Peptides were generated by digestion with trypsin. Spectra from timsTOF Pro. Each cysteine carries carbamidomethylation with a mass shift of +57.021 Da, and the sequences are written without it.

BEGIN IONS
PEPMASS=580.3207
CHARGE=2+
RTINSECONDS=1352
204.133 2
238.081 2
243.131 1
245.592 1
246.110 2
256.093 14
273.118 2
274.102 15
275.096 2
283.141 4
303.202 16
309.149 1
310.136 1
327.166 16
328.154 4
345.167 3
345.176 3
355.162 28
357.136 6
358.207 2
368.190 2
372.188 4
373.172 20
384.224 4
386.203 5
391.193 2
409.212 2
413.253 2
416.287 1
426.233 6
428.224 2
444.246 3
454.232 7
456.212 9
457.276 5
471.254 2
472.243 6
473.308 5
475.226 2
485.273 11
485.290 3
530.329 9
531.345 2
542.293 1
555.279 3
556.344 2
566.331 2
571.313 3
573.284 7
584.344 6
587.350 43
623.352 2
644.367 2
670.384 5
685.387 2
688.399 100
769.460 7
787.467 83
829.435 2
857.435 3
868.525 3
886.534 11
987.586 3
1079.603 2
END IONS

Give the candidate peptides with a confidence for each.
GDTVVTGGGIVGK [99%]

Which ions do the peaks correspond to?
204.13: y2, 303.20: y3, 416.29: y4, 473.31: y5, 530.33: y6, 587.35: y7, 688.40: y8, 787.47: y9, 886.53: y10, 987.59: y11, 274.10: b3, 373.17: b4, 472.24: b5, 573.28: b6, 857.44: b10, 670.38: y8-H2O, 769.46: y9-H2O, 868.53: y10-H2O, 485.29: y11-H2O++, 256.09: b3-H2O, 355.16: b4-H2O, 454.23: b5-H2O, 555.28: b6-H2O, 246.11: a3, 345.18: a4, 444.25: a5, 829.44: a10, 571.31: p-H2O++, 273.12: internal TGGG

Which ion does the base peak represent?
m/z 688.399 represents y8, namely the last 8 residues (TGGGIVGK), charge 1+.

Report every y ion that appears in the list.
y2, y3, y4, y5, y6, y7, y8, y9, y10 and y11.